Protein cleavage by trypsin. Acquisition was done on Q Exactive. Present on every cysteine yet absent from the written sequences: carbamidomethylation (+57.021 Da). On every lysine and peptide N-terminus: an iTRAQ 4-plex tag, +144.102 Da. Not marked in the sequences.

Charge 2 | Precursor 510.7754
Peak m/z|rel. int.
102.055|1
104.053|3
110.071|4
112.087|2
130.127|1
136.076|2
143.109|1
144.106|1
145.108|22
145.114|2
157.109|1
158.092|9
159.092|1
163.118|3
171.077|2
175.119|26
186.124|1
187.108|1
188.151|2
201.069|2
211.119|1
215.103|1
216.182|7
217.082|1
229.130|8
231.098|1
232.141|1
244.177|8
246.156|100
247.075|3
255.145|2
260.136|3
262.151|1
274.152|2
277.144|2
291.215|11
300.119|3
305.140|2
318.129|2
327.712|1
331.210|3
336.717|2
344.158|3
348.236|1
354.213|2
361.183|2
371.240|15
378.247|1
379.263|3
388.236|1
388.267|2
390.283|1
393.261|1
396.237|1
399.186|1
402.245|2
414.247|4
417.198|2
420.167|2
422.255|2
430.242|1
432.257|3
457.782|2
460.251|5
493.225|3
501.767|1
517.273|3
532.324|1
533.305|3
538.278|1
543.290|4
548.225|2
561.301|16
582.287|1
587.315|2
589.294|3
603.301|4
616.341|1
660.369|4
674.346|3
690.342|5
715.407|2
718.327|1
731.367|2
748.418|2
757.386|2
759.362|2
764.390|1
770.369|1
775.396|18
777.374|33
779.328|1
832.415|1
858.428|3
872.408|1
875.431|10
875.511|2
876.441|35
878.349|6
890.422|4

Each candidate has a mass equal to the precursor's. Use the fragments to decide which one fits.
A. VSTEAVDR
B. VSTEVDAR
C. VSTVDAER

Result: B, VSTEVDAR. Match counts for b and y ions: 9 for A, 13 for B and 7 for C.

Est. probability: 99%
Fragment annotation:
ion	m/z
y2	246.156
y7	777.374
y1	175.119
whole tag	145.108
b6	775.396
b4	561.301
y1-NH3	158.092
b1	244.177
y2-NH3	229.130
a1	216.182
y6	690.342
y4	460.251
b5	660.369
b4-H2O	543.290
b3-H2O	414.247
b3	432.257
a4	533.305
y5	589.294
internal STE-H2O	300.119
b2	331.210
y3-NH3	344.158
y3	361.183
immonium R-NH3	112.087
internal STE	318.129
internal STEV	417.198
b6-H2O	757.386
y7-H2O	759.362
prec-H2O^2	501.767
internal VD-CO	187.108
y1-H2O	157.109
immonium E	102.055
internal TE	231.098
internal VD	215.103